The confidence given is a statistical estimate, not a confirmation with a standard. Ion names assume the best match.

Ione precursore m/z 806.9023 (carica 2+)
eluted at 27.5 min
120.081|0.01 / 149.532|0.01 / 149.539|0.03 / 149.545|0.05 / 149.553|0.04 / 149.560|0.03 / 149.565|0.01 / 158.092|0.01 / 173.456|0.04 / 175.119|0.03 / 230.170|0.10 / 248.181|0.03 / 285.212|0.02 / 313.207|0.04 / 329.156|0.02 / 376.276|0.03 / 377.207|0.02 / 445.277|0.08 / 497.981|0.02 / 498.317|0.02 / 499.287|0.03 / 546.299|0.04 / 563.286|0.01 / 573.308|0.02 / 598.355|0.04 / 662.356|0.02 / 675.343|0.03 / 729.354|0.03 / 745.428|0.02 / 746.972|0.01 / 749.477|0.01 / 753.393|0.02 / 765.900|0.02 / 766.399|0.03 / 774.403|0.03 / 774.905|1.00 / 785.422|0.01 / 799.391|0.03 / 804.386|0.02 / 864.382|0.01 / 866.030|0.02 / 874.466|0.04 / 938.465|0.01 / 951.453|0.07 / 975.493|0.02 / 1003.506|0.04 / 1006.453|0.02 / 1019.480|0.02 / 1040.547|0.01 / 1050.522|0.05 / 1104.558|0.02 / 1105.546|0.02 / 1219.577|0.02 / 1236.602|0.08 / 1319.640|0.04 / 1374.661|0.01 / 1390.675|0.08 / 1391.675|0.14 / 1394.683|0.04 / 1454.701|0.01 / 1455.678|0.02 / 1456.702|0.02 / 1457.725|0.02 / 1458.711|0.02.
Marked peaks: immonium F 120.081 | y1-NH3 158.092 | y1 175.119 | whole tag 230.170 | y3-NH3 329.156 | b1 377.207 | b2-CH4SO 499.287 | y5 546.299 | b2 563.286 | b3-CH4SO 598.355 | b3 662.356 | y6 675.343 | b4-CH4SO 745.428 | prec-CH4SO²⁺ 774.905 | y7 804.386 | b5-CH4SO 874.466 | b5 938.465 | y8 951.453 | b6-CH4SO 1003.506 | y9 1050.522 | b7-CH4SO 1104.558 | y10-NH3 1219.577 | y10 1236.602
Shortlist:
1. (+229.16)-M(+15.99)WVFEETVNGR, probability 99%
PTMs: a TMT 6/10/11-plex tag on the N-terminus and oxidation on M1
Monoisotopic mass: 1611.7918 Da
Precursor mass error: -1.1 ppm
Explained intensity: 59%
Protein: Glycerol-3-phosphate dehydrogenase 1-like protein (GPD1L, Q8N335)
Measured neutral mass: 1611.790 Da
Order not fixed by the main ion series: T7-G10
Looks chimeric with: (+229.16)-DLDMC(+57.02)PLYK(+229.16), 2+, precursor 806.93. Ions: y1 376.276 | b3 573.308 | y4 749.477 | b5 864.382 | y6 1040.547

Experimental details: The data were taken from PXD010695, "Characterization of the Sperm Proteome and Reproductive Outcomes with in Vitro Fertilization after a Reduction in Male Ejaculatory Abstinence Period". Organism of origin: Homo sapiens. The study asks why semen from a short ejaculatory abstinence gives better sperm quality and IVF outcomes. Normal men gave a semen sample after 3–7 days of abstinence and a second one after 1–3 hours, and sperm proteomes and protein lysine modifications were compared between the two abstinence periods. Sample details: material: sperm from semen; clinical group: normal. Digestion of the proteins employed trypsin. Measured on Orbitrap Fusion (HCD).